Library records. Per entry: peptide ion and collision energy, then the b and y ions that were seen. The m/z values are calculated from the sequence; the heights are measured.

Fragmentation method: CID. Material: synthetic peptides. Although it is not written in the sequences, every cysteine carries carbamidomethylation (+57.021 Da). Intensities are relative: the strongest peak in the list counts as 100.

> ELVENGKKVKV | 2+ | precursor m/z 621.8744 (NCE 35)
243.1339 7 b2
246.1812 12 y2
342.2024 3 b3
345.2496 4 y3
386.7556 3 y7^2
451.2769 5 y8^2
471.2449 3 b4
473.3446 12 y4
499.2875 6 b9^2
500.8111 25 y9^2
557.3531 9 y10^2
563.3350 100 b10^2
585.2878 7 b5
601.4396 2 y5
658.4610 9 y6
770.4043 2 b7
772.5040 15 y7
898.4993 8 b8
901.5466 13 y8
997.5677 16 b9
1000.6149 4 y9

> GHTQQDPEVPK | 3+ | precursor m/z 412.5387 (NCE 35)
195.0876 2 b2
244.1656 11 y2
276.6299 15 b5^2
285.1683 57 y5^2
334.1433 100 b6^2
343.2340 7 y3
382.6697 2 b7^2
424.1939 8 b4
447.1910 2 b8^2
472.2766 2 y4
496.7253 15 b9^2
545.2516 1 b10^2
552.2525 4 b5
569.3293 82 y5
667.2794 16 b6
684.3563 14 y6

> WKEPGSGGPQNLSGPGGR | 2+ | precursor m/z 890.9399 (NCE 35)
315.1815 11 b2
386.2146 8 y4
443.2361 16 y5
444.2242 42 b3
512.7460 2 b10^2
520.2676 1 y11^2
530.2681 23 y6
541.2769 1 b4
598.2984 2 b5
620.8051 2 y14^2
643.3522 10 y7
669.8255 64 b13^2
685.3304 3 b6
698.3362 1 b14^2
733.8528 8 y16^2
742.3519 3 b7
757.3951 8 y8
775.3734 1 b16^2
797.9003 4 y17^2
799.3734 4 b8
803.8840 2 b17^2
982.5065 12 y10
1024.4846 2 b10
1039.5280 9 y11
1096.5494 14 y12
1138.5276 3 b11
1183.5814 5 y13
1240.6029 5 y14
1251.6117 7 b12
1337.6556 100 y15
1338.6437 78 b13
1395.6652 3 b14
1466.6982 20 y16
1606.7609 2 b17

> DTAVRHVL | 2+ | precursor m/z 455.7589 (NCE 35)
217.0819 7 b2
231.1703 11 y2
288.1190 6 b3
312.2030 3 y5^2
340.6774 45 b6^2
347.7216 28 y6^2
368.2292 8 y3
387.1874 2 b4
390.2116 100 b7^2
398.2454 52 y7^2
524.3303 22 y4
543.2885 8 b5
623.3987 19 y5
680.3475 73 b6
694.4359 24 y6
779.4158 5 b7

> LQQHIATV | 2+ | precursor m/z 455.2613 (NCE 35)
219.1339 64 y2
242.1499 40 b2
290.1711 12 y3
310.6794 1 b5^2
346.1979 14 b6^2
370.2085 7 b3
396.7218 100 b7^2
398.7192 10 y7^2
403.2551 8 y4
507.2674 17 b4
540.3140 8 y5
620.3515 36 b5
668.3726 59 y6
691.3886 100 b6
792.4363 43 b7
796.4312 5 y7